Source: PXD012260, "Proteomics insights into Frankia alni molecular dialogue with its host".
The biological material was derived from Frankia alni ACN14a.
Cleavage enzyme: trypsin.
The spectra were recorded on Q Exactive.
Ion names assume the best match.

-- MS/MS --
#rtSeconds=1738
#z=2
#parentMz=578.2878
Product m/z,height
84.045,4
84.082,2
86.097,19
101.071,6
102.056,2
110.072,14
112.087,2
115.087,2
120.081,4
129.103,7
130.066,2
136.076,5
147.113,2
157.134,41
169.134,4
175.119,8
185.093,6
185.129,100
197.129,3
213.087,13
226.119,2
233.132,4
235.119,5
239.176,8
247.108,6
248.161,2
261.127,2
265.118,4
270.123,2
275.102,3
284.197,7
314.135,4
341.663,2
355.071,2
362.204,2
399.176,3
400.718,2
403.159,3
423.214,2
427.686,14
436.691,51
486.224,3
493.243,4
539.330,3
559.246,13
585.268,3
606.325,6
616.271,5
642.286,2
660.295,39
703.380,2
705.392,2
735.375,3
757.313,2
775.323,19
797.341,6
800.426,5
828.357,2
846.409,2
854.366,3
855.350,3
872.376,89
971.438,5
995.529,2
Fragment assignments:
| m/z | ion |
|---|---|
| 559.246 | y5 |
| 660.295 | y6 +T |
| 775.323 | y7 +D |
| 872.376 | y8 +P |
| 436.691 | y8^2 |
| 971.438 | y9 +V |
| 486.224 | y9^2 |
| 185.129 | b2 +AL |
| 284.197 | b3 +V |
| 642.286 | y6-H2O |
| 757.313 | y7-H2O |
| 854.366 | y8-H2O |
| 855.350 | y8-NH3 |
| 427.686 | y8-H2O^2 |
| 157.134 | a2 |
| 169.134 | VP-CO internal |
| 185.093 | PD-CO internal |
| 197.129 | VP internal |
| 213.087 | PD internal |
| 314.135 | PDT internal |
| 86.097 | immonium L/I |
| 112.087 | immonium R-NH3 |
What it could be:
1. ALVPDTPRDDG (firm, 99%)
Modifications: none | Formula: C48H78N14O19 | Calculated monoisotopic mass: 1154.5568 Da | Explained intensity: 74% | Backbone bonds with an ion: 5 of 10 | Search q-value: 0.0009 | Protein's organism: Frankia alni | Neutral mass: 1154.561 Da